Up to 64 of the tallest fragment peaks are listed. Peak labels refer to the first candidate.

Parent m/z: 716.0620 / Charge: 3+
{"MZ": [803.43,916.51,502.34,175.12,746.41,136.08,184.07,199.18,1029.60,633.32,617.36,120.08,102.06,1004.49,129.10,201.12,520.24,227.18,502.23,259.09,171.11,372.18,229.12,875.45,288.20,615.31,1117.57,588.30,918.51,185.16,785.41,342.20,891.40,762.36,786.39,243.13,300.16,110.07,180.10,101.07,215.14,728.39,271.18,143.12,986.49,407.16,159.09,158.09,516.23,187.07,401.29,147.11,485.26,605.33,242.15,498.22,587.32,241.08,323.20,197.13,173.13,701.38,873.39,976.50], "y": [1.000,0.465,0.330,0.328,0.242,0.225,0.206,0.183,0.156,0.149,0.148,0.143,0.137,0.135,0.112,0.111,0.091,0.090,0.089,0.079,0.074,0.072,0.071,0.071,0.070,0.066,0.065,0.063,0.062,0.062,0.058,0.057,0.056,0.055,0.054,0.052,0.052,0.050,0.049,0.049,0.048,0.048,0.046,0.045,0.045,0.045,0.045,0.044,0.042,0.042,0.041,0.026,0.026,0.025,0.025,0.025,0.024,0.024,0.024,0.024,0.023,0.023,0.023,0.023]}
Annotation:
imm(E)	102.06
imm(Y)	136.08
a2	143.12
y1-NH3	158.09
b2	171.11
y1	175.12
int AD	187.07
int TL-H2O	197.13
int LI-CO	199.18
int DL-CO	201.12
int TL	215.14
int LI	227.18
int DL	229.12
int EE-H2O	241.08
int IE	243.13
int EE	259.09
y2-NH3	271.18
y2	288.20
int ADL	300.16
int DLI	342.20
int IEE	372.18
y3	401.29
int GYAD	407.16
int LIEE	485.26
b5-H2O	502.23
y4	502.34
b5	520.24
a6	605.33
b6-H2O	615.31
y5	617.36
b6	633.32
b7	746.41
y7-H2O	785.41
y7-NH3	786.39
y7	803.43
b8	875.45
y8	916.51
a9	976.50
b9-H2O	986.49
b9	1004.49
y9	1029.60
Peptide call: LGYADLIEEIIIGEDTLIR [very high]
Mods: none | Mass error: +3.4 ppm | Cleavages seen: 14 of 18 | From protein: T-complex protein 1 subunit beta (NCU02207, Q7S465) | Protein positions: 340-358 | Protein's organism: Neurospora crassa | Precursor neutral mass: 2145.164 Da

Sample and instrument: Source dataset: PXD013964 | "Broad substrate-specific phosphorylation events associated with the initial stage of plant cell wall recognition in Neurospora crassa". The biological material was derived from Neurospora crassa. Recorded for this sample: strain: FGSC 2489; genotype: wild type; medium: Vogel's salts, pre-grown on 2% sucrose; treatment: D-xylose; dose: 2 mM; time: 2 minute. Cleaved with trypsin. The experiment used Q Exactive as its mass spectrometer.